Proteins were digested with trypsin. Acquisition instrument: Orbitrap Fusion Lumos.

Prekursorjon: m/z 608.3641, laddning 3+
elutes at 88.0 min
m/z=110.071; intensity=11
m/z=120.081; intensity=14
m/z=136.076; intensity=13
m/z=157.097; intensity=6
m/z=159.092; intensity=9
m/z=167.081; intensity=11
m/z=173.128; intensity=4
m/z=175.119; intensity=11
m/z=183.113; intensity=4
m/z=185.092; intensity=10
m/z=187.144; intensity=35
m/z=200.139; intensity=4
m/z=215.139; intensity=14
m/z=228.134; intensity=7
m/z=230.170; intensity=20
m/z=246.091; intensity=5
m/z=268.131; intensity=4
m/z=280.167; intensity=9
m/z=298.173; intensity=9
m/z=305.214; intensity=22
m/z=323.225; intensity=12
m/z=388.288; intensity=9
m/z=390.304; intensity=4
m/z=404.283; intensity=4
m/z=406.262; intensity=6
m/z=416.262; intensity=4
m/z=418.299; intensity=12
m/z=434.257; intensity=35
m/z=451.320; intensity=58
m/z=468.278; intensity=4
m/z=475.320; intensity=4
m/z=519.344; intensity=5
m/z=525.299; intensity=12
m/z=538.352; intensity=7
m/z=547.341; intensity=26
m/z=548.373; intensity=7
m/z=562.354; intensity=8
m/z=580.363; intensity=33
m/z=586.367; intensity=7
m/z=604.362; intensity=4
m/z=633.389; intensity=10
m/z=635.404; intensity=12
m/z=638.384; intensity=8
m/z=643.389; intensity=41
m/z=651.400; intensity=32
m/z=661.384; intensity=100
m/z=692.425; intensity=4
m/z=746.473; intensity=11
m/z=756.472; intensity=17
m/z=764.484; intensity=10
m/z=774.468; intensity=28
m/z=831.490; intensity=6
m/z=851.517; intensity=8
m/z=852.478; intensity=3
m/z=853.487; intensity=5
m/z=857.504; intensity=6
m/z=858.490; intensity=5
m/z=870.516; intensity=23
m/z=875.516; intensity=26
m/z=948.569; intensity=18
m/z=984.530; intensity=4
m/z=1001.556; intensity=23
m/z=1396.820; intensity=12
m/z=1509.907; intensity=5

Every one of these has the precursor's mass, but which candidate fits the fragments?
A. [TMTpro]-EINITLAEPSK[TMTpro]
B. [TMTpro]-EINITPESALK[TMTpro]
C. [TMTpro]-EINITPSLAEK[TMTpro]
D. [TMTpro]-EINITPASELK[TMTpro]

The answer is C.

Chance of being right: 99%
Ions assigned: b3 (661.38); y1 (451.32); b1 (434.26); int IT-28 (187.14); y2 (580.36); y3 (651.40); b4 (774.47); b2 (547.34); b5 (875.52); tag ion (305.21); y6 (948.57); int IT (215.14); int PS-18 (167.08); y4-18 (746.47); int PS (185.09); a3 (633.39); y4 (764.48); y2-18 (562.35); y5 (851.52); int IN (228.13); b5-18 (857.50); a1 (406.26); int PS-28 (157.10); b5-17 (858.49); a2 (519.34); int IN-28 (200.14)